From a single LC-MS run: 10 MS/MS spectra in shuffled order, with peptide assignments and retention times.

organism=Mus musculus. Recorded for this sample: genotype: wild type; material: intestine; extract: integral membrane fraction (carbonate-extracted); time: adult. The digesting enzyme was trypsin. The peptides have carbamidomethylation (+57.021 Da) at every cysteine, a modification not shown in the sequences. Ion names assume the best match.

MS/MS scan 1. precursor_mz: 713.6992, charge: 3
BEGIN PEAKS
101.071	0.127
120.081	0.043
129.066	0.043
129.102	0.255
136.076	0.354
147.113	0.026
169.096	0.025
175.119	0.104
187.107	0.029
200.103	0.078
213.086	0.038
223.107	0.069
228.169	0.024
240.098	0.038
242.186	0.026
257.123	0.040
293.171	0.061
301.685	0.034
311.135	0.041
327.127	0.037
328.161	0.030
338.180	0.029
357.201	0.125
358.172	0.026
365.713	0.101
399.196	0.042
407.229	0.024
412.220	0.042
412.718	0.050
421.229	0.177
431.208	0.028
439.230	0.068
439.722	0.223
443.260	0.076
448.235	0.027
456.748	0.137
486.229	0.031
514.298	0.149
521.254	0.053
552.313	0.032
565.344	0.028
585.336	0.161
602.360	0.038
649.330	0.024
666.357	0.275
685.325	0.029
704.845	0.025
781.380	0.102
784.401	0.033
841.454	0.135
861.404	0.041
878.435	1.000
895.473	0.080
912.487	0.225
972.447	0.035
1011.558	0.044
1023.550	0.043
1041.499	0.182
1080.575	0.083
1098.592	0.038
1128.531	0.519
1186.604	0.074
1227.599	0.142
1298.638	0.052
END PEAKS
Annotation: {"101.071": "imm. Q", "129.066": "GA internal", "136.076": "imm. Y", "169.096": "VS-H2O internal", "175.119": "y1", "187.107": "VS internal", "200.103": "AQ internal", "213.086": "PD internal", "228.169": "b2", "257.123": "QQ internal", "293.171": "b7++", "327.127": "PDN internal", "328.161": "AQQ internal", "338.180": "y2", "357.201": "b8++", "399.196": "AAQQ internal", "412.220": "b9-H2O++", "412.718": "b9-NH3++", "421.229": "b9++", "431.208": "y7-NH3++", "439.230": "y3", "439.722": "y7++", "443.260": "b5", "448.235": "b10-NH3++", "456.748": "b10++", "514.298": "b6", "521.254": "y8++", "552.313": "y4", "585.336": "b7", "649.330": "y5-NH3", "666.357": "y5", "704.845": "y12-H2O++", "781.380": "y6", "841.454": "b9", "861.404": "y7-NH3", "878.435": "y7", "912.487": "b10", "1011.558": "b11", "1041.499": "y8", "1080.575": "b12-H2O", "1098.592": "b12", "1128.531": "y9", "1227.599": "y10", "1298.638": "y11"}
Match: KVSGAAAQQAVSYPDNLTYR
Assignment confidence: 99%
RT: 72.9 min

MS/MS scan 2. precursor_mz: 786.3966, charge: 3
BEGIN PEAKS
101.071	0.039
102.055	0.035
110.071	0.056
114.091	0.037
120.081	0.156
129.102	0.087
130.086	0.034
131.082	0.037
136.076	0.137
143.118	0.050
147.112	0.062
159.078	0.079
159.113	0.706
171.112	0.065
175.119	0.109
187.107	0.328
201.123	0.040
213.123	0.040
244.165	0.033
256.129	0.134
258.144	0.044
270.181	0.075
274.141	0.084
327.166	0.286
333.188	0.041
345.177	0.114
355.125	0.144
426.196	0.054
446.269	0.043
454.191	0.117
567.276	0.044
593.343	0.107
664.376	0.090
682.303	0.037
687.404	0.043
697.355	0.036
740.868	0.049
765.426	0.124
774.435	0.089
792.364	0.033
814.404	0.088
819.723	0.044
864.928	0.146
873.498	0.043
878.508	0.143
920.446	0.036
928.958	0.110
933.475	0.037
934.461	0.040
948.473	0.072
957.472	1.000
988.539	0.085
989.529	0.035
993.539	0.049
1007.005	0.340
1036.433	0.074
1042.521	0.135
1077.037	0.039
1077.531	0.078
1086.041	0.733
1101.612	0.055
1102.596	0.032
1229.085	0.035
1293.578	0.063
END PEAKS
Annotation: {"101.071": "imm. Q", "102.055": "imm. E", "120.081": "imm. F", "143.118": "AV-CO internal", "159.113": "a2", "171.112": "AV internal", "175.119": "y1", "187.107": "b2", "256.129": "b3-H2O", "258.144": "VSA internal", "274.141": "b3", "327.166": "b4-H2O", "333.188": "y3", "345.177": "b4", "446.269": "y4", "593.343": "y5", "664.376": "y6", "697.355": "y12++", "740.868": "y13++", "765.426": "y7", "814.404": "y14++", "864.928": "y15++", "878.508": "y8", "920.446": "y16-NH3++", "928.958": "y16++", "948.473": "y17-H2O++", "957.472": "y17++", "993.539": "y9", "1007.005": "y18++", "1042.521": "y19++", "1077.037": "y20-H2O++", "1077.531": "y20-NH3++", "1086.041": "y20++"}
Match: SVSAVGQTFSRDEDLTAFLASR
Assignment confidence: 99%
RT: 119.8 min

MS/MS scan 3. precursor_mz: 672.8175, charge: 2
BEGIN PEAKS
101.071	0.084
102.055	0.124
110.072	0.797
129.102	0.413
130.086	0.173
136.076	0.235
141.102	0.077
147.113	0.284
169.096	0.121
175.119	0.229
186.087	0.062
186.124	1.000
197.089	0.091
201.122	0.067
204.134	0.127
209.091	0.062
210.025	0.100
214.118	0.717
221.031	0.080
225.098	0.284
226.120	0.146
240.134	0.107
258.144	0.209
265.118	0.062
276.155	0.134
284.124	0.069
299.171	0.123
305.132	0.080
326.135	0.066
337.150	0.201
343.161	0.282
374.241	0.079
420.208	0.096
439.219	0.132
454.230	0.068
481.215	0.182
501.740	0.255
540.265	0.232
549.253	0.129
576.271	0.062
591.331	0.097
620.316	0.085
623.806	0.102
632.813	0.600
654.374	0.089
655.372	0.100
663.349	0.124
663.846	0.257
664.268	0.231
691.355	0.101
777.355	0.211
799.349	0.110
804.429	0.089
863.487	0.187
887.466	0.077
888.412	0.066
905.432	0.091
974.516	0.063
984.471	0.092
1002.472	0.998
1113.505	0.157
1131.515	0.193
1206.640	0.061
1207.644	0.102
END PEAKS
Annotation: {"101.071": "imm. Q", "102.055": "imm. E", "129.102": "y1-H2O", "130.086": "y1-NH3", "147.113": "y1", "186.124": "a2", "204.134": "y2", "214.118": "b2", "226.120": "PQ internal", "326.135": "b3-NH3", "343.161": "b3", "420.208": "y4", "454.230": "VEPQ internal", "501.740": "y9++", "549.253": "y5", "663.349": "b6-H2O", "777.355": "y7", "984.471": "y9-H2O", "1002.472": "y9", "1113.505": "y10-H2O", "1131.515": "y10"}
Match: NVEPQLDETDGK
Assignment confidence: 99%
Another precursor seems to contribute: HSQQPLITYEK, charge 2, m/z 672.35; its peaks: b2 225.098, y2 276.155, y3 439.219, b4 481.215, y4 540.265, b6 691.355, y7 863.487, y10 1206.640
RT: 50.4 min

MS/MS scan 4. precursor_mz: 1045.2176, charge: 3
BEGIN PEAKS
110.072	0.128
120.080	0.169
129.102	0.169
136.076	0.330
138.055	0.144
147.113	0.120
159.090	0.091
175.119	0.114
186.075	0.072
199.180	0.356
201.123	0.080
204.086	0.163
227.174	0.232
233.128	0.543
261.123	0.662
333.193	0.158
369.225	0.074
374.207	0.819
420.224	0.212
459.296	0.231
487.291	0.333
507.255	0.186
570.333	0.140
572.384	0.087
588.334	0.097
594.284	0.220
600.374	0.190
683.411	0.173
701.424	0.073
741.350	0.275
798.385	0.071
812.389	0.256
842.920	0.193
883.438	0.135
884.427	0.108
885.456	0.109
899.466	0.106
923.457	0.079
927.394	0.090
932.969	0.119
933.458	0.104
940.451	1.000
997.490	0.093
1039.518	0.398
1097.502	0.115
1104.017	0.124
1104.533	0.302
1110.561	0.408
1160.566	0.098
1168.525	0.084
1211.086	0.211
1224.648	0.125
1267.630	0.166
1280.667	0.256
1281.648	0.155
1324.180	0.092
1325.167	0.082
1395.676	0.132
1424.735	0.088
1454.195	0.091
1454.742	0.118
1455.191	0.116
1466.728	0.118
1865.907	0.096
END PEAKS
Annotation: {"110.072": "imm. H", "120.080": "imm. F", "129.102": "y1-H2O", "136.076": "imm. Y", "147.113": "y1", "159.090": "imm. W", "199.180": "a2", "227.174": "b2", "233.128": "PY-CO internal", "261.123": "PY internal", "333.193": "y2", "374.207": "LPY internal", "420.224": "y3", "459.296": "a4", "487.291": "b4", "507.255": "y4", "588.334": "PYLIT internal", "594.284": "y5", "600.374": "b5", "701.424": "PYLITL internal", "741.350": "y6", "798.385": "y16-H2O++", "812.389": "y7", "883.438": "y8", "932.969": "y18++", "940.451": "y9", "1039.518": "y10", "1104.017": "y22++", "1110.561": "y11", "1160.566": "y23++", "1211.086": "y24++", "1267.630": "y25++", "1280.667": "y13", "1324.180": "y26++", "1395.676": "y14", "1466.728": "y15"}
Match: LLPYLITLGDAVHNFADGLAVGAAFSSSWK
Assignment confidence: 99%
RT: 150.1 min

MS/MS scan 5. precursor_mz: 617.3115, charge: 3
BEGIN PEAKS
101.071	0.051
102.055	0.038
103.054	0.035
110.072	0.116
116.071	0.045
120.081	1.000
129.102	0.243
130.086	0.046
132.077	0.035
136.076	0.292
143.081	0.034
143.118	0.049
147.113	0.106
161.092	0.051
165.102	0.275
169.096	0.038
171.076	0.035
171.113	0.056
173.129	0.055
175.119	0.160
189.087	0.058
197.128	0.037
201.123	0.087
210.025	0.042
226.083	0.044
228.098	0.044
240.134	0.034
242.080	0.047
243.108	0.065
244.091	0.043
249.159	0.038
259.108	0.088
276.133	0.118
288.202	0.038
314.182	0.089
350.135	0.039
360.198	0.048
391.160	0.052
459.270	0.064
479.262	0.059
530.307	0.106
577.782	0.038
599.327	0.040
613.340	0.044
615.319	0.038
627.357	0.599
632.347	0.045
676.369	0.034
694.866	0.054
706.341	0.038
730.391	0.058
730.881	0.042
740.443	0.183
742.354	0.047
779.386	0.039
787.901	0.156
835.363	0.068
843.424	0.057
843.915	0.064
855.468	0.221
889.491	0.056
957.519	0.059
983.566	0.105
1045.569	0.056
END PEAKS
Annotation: {"101.071": "imm. Q", "120.081": "imm. F", "136.076": "imm. Y", "143.118": "AV-CO internal", "169.096": "PA internal", "171.113": "AV internal", "175.119": "y1", "243.108": "NQ internal", "244.091": "QD internal", "259.108": "b2-NH3", "276.133": "b2", "314.182": "y6++", "350.135": "DAY internal", "360.198": "y3", "391.160": "b3", "459.270": "y4", "530.307": "y5", "613.340": "y11++", "627.357": "y6", "694.866": "y12++", "730.391": "y13++", "740.443": "y7", "779.386": "y14-NH3++", "787.901": "y14++", "843.424": "y15-NH3++", "855.468": "y8", "983.566": "y9"}
Match: FQDAYNQKDLPAVNAR
Assignment confidence: 99%
RT: 70.8 min

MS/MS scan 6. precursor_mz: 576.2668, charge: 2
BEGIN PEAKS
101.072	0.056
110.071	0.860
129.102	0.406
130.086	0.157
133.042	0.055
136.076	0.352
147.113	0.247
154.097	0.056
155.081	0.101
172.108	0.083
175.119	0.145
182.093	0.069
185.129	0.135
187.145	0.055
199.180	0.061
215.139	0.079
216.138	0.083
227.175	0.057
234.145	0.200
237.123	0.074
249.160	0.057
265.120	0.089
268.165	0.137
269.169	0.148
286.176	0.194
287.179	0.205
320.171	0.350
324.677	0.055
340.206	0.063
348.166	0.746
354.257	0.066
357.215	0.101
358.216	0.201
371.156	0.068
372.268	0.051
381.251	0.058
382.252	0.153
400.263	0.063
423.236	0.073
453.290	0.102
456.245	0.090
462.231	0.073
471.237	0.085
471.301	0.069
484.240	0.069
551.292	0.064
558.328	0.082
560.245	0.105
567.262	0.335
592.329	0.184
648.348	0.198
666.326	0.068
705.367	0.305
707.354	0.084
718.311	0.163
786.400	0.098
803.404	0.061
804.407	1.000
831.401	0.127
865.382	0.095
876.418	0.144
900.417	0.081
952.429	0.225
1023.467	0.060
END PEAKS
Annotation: {"101.072": "a1", "133.042": "imm. C(cam)", "172.108": "a2", "175.119": "y1", "182.093": "b2-H2O", "324.677": "y6++", "423.236": "y3", "551.292": "y5", "567.262": "parent-H2O++", "648.348": "y6", "705.367": "y7", "952.429": "y9", "1023.467": "y10"}
Match: QASCGPGAFTR
Assignment confidence: 99%
RT: 44.5 min

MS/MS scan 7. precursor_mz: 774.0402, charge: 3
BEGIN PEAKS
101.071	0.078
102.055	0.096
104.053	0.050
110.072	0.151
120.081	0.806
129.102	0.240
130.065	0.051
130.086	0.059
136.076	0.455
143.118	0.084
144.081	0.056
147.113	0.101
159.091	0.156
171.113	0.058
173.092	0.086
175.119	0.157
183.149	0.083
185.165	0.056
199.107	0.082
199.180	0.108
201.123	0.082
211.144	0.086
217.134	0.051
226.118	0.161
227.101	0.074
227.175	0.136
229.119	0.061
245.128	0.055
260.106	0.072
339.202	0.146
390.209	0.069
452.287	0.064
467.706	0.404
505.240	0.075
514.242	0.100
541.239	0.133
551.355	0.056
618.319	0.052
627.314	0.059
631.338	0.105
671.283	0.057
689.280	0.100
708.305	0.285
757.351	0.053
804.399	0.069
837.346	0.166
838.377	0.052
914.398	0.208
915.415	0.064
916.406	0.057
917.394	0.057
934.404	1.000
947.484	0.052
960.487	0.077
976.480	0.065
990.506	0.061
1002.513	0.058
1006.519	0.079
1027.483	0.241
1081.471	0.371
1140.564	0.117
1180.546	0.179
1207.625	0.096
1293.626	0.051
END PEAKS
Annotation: {"101.071": "imm. Q", "102.055": "imm. E", "120.081": "imm. F", "159.091": "imm. W", "173.092": "b2", "175.119": "y1", "199.107": "PE-CO internal", "199.180": "IL-CO internal", "217.134": "FP-CO internal", "226.118": "PQ internal", "227.101": "PE internal", "227.175": "IL internal", "245.128": "FP internal", "339.202": "PQI internal", "390.209": "y3", "452.287": "PQIL internal", "467.706": "y8++", "541.239": "y9++", "551.355": "PQILV internal", "671.283": "b7-H2O", "689.280": "b7", "708.305": "y6", "837.346": "y7", "914.398": "b9", "934.404": "y8", "1027.483": "b10", "1081.471": "y9", "1140.564": "b11", "1180.546": "y10", "1293.626": "y11"}
Match: ATSGGEWPQILVFPEGTCTNR
Assignment confidence: 99%
RT: 129.3 min

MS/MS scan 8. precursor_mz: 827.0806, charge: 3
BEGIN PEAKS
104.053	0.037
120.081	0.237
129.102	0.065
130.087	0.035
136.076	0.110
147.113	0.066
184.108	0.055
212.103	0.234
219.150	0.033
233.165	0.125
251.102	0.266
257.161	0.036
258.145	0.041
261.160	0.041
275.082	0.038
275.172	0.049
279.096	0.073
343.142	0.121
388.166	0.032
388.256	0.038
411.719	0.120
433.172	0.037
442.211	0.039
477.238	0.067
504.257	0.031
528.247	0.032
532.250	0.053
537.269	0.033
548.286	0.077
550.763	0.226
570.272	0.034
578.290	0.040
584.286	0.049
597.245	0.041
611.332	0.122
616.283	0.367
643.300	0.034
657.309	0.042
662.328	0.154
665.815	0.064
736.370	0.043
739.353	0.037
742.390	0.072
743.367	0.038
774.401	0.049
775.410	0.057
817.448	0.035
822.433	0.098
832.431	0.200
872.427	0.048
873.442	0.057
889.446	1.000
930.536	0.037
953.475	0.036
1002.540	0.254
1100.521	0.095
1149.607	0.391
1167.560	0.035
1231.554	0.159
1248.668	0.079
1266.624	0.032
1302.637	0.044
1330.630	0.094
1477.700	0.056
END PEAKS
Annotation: {"104.053": "imm. M", "120.081": "imm. F", "129.102": "y1-H2O", "130.087": "y1-NH3", "136.076": "imm. Y", "147.113": "y1", "184.108": "PN-CO internal", "212.103": "PN internal", "233.165": "FI-CO internal", "251.102": "a2", "257.161": "y2-H2O", "258.145": "y2-NH3", "261.160": "FI internal", "275.082": "NC internal", "275.172": "y2", "279.096": "b2", "343.142": "PNM internal", "388.166": "INC internal", "388.256": "y3", "442.211": "PNMV internal", "504.257": "a4", "532.250": "b4", "548.286": "y4", "550.763": "b9++", "611.332": "PRPIM(+15.99) internal", "616.283": "b10++", "657.309": "b11-NH3++", "662.328": "y5", "665.815": "b11++", "739.353": "b12++", "742.390": "b6", "775.410": "y6", "832.431": "y7", "872.427": "y8-NH3", "889.446": "y8", "1002.540": "y9", "1100.521": "b9", "1149.607": "y10", "1167.560": "b10-CH4SO", "1231.554": "b10", "1248.668": "y11", "1266.624": "b11-CH4SO", "1302.637": "a11", "1330.630": "b11", "1477.700": "b12"}
Match: DYPRPIM(+15.99)PNMVFIGGINCLQK
Assignment confidence: 98%
RT: 123.8 min

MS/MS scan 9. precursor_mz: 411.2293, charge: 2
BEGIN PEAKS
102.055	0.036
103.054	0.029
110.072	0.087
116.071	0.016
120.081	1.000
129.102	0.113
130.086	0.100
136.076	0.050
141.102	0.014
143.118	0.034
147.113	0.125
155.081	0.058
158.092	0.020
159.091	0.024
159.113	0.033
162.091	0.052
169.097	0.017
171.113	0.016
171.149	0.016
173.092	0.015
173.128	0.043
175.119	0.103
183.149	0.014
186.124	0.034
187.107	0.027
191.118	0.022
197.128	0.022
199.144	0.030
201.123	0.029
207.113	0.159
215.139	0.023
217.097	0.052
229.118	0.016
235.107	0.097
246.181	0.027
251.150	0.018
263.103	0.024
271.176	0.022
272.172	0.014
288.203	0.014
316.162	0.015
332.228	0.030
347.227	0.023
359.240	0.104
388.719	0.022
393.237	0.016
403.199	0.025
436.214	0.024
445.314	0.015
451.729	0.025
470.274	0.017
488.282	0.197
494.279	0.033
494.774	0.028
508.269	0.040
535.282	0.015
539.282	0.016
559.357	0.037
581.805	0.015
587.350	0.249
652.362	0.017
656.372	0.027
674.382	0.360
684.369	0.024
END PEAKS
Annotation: {"102.055": "imm. E", "120.081": "imm. F", "158.092": "y1-NH3", "159.113": "SV-CO internal", "169.097": "SV-H2O internal", "175.119": "y1", "187.107": "SV internal", "201.123": "VE-CO internal", "207.113": "a2", "217.097": "b2-H2O", "229.118": "VE internal", "235.107": "b2", "271.176": "y2-NH3", "288.203": "y2", "316.162": "b3-H2O", "359.240": "y3", "470.274": "y4-H2O", "488.282": "y4", "587.350": "y5", "656.372": "y6-H2O", "674.382": "y6"}
Match: FSVEALR
Assignment confidence: 99%
RT: 74.6 min

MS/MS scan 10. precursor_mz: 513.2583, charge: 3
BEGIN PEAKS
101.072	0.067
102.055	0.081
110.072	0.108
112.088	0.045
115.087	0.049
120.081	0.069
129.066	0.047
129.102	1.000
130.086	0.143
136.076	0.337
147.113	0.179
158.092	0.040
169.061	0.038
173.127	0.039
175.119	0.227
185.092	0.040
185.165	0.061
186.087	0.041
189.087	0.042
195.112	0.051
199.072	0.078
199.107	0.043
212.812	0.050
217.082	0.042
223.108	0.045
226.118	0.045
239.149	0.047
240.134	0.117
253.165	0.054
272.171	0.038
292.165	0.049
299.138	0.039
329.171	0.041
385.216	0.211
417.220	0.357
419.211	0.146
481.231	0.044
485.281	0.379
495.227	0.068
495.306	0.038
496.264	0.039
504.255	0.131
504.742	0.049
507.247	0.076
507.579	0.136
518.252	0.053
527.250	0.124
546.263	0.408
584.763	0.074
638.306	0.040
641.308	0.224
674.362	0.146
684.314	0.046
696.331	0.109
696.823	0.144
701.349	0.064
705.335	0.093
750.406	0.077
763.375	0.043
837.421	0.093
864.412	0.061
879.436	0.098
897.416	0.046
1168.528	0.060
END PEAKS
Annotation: {"101.072": "imm. Q", "102.055": "imm. E", "112.088": "imm. R-NH3", "120.081": "b2-H2O++", "136.076": "imm. Y", "158.092": "y1-NH3", "175.119": "y1", "186.087": "GQ internal", "189.087": "SE-CO internal", "199.072": "SE-H2O internal", "217.082": "SE internal", "239.149": "b2-H2O", "240.134": "b2-NH3", "292.165": "YK internal", "329.171": "y6-NH3++", "417.220": "y4", "419.211": "y7++", "507.247": "parent-H2O+++", "507.579": "parent-NH3+++", "518.252": "y9-H2O++", "527.250": "y9++", "546.263": "y5", "584.763": "y10++", "641.308": "y11++", "674.362": "y6", "684.314": "b6-NH3", "696.331": "y12-H2O++", "696.823": "y12-NH3++", "701.349": "b6", "705.335": "y12++", "837.421": "y7", "864.412": "b7", "1168.528": "y10"}
Match: KQLDSEYKEGGQR
Assignment confidence: 99%
RT: 26.8 min